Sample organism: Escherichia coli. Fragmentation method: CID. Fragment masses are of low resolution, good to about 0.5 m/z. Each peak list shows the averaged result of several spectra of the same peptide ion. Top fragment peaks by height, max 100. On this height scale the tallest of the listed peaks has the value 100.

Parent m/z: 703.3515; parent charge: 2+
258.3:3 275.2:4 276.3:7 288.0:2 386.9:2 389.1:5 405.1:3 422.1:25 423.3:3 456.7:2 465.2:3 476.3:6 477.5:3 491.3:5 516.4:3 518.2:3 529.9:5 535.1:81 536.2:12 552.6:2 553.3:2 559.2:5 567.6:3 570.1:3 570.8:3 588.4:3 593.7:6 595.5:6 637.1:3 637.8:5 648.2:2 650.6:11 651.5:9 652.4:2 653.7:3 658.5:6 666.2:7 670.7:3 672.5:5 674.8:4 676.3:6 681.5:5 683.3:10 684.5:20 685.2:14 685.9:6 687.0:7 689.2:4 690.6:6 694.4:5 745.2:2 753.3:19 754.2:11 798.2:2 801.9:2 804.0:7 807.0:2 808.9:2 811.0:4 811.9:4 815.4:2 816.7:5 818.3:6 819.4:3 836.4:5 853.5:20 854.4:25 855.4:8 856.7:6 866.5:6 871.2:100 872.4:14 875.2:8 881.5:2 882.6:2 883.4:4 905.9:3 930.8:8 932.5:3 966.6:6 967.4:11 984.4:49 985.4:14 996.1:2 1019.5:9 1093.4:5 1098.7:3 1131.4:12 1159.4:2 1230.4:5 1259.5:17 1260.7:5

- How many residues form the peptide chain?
  Peptide length = 13 residues.

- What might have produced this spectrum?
  EAGESNIGIIFQQ
ID confidence: secure, 99%

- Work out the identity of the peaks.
  871.2 = b9; 535.1 = y4; 984.4 = b10; 854.4 = b9-NH3; 422.1 = y3; 1259.5 = b12; 985.4 = b10 13C; 536.2 = y4 13C; 1131.4 = b11; 967.4 = b10-NH3; 683.3 = b7-H2O; 1019.5 = y9; 855.4 = b9-NH3 13C; 818.3 = y7; 1260.7 = b12 13C; 275.2 = y2; 518.2 = y4-NH3; 570.1 = b6-H2O; 405.1 = y3-NH3; 423.3 = y3 13C; 819.4 = y7 13C; 932.5 = y8; 648.2 = y5